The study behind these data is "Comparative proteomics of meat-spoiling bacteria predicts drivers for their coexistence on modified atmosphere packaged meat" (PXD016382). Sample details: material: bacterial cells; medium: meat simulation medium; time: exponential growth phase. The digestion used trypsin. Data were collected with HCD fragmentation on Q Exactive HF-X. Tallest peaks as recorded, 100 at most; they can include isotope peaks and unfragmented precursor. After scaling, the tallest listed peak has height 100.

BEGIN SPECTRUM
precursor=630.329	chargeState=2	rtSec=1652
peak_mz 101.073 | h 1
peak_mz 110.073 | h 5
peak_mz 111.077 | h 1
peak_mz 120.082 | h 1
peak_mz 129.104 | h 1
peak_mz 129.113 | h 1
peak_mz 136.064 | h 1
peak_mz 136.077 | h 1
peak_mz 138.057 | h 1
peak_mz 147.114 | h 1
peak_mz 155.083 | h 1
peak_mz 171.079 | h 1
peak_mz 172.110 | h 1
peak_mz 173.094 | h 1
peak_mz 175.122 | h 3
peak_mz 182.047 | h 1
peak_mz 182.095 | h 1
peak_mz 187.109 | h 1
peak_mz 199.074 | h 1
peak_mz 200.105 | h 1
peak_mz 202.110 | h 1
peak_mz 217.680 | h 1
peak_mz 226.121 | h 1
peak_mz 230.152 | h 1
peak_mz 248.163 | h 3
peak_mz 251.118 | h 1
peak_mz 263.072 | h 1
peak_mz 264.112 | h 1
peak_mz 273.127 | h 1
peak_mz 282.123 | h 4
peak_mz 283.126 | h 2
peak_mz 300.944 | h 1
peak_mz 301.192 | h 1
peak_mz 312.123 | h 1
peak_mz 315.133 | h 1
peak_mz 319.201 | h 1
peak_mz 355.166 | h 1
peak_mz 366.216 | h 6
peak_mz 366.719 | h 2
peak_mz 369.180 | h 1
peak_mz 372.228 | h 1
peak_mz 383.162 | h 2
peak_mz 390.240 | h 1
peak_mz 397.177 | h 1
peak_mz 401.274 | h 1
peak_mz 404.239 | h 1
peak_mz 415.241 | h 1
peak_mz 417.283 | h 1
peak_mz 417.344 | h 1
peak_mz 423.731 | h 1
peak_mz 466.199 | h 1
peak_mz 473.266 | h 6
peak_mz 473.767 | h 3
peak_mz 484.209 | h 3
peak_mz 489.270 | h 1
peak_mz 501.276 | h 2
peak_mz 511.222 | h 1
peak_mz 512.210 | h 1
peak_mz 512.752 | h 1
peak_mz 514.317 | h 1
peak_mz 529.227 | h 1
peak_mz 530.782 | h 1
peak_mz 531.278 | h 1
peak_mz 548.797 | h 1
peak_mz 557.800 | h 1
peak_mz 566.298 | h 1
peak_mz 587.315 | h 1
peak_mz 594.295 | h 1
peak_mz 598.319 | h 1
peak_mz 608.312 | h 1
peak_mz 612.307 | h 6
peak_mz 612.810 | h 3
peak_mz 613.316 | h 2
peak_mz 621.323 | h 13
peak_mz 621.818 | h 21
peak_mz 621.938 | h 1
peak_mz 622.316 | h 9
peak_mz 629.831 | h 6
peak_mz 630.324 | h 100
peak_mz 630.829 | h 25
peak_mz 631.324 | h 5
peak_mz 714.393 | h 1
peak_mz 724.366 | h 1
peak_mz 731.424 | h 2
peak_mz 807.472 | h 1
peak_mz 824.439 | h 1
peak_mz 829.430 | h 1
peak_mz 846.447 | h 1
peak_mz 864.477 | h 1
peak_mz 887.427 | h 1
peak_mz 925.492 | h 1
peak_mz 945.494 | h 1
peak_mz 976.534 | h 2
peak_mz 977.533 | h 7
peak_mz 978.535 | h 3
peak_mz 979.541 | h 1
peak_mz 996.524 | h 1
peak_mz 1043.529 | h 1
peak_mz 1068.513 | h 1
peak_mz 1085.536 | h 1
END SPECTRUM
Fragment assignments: y1 +R (175.12) | y6 (731.42) | y6²⁺ (366.22) | y7 +D (846.45) | y7²⁺ (423.73) | y8²⁺ +V (473.27) | y9²⁺ +D (530.78) | y10²⁺ +A (566.30) | b2 +QA (200.11) | b3 +D (315.13) | b5 +VD (529.23) | b10 (1085.54) | y3-NH3 (415.24) | y4-NH3 (514.32) | y6-NH3 (714.39) | y7-NH3 (829.43) | y9-NH3 (1043.53) | b2-H2O (182.10) | b4-NH3 (397.18) | b5-H2O (511.22) | b5-NH3 (512.21) | b10-NH3 (1068.51) | a1 (101.07) | a2 (172.11) | parent-H2O²⁺ (621.32) | parent-NH3²⁺ (621.82) | parent²⁺ (630.32) | y6²⁺ M+1 (366.72) | y8²⁺ M+1 (473.77) | parent-NH3²⁺ M+1 (622.32) | parent²⁺ M+1 (630.83)
Peptide candidates:
- QADVDAEVTRR 99%
Molecular formula: C50H86N18O20
Bond coverage: 6 of 10
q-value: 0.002
Measured neutral mass: 1258.643 Da
Order not shown by the fragments: A6-R10